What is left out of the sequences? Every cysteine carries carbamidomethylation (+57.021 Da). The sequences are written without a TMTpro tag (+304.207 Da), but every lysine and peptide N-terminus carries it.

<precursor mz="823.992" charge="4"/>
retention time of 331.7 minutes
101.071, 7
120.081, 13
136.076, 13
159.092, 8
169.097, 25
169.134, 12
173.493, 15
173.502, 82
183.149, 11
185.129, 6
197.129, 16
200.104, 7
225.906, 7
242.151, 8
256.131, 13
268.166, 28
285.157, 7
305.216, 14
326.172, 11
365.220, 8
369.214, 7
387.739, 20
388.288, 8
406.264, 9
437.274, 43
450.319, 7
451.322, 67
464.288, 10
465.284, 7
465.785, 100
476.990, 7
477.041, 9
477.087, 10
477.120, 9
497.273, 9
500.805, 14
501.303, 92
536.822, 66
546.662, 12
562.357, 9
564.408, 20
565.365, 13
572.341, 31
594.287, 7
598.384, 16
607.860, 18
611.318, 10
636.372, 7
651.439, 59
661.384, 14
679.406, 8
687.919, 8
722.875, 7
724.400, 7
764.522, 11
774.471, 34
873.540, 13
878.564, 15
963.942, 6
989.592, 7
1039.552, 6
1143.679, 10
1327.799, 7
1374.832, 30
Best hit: TPTGLVGAAAALQPVPAVPSALQNISLK, 0.90
Chemical formula: C137[13C]14H256N34[15N]4O42
Theoretical neutral mass: 3291.9415 Da
Backbone bonds with an ion: 12 of 27
Protein: TBC1 domain family member 2A (Tbc1d2, B1AVH7)
Species: Mus musculus
Precursor neutral mass: 3291.939 Da
Stretches of unproven order: P2-G4, G7-A10, A11-L12, Q13-V18, P19-Q23
Annotation: 451.322 (y1), 651.439 (y3), 774.471 (b5), 1374.832 (y10), 268.166 (int VPA), 564.408 (y2), 878.564 (y5), 305.216 (cleaved tag), 661.384 (b4), 873.540 (b6), 256.131 (int PTG), 764.522 (y4), 1143.679 (b10), 611.318 (int PSALQN), 464.288 (int PVPAV), 497.273 (int PSALQ), 406.264 (b1), 679.406 (y10-NH3^2+), 365.220 (int PVPA), 687.919 (y10^2+), 369.214 (int PTGL), 200.104 (int GAA), 989.592 (y6-NH3), 285.157 (int AAAA), 1327.799 (b12), 101.071 (immonium Q)

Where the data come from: The biological material was derived from Mus musculus. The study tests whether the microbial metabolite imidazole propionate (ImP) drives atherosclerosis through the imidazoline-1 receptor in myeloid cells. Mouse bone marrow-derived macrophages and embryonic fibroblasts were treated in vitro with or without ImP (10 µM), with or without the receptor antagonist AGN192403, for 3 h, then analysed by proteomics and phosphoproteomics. Proteins were proteolysed with trypsin. Mass spectrometer: Orbitrap Fusion. Fragmentation method: HCD.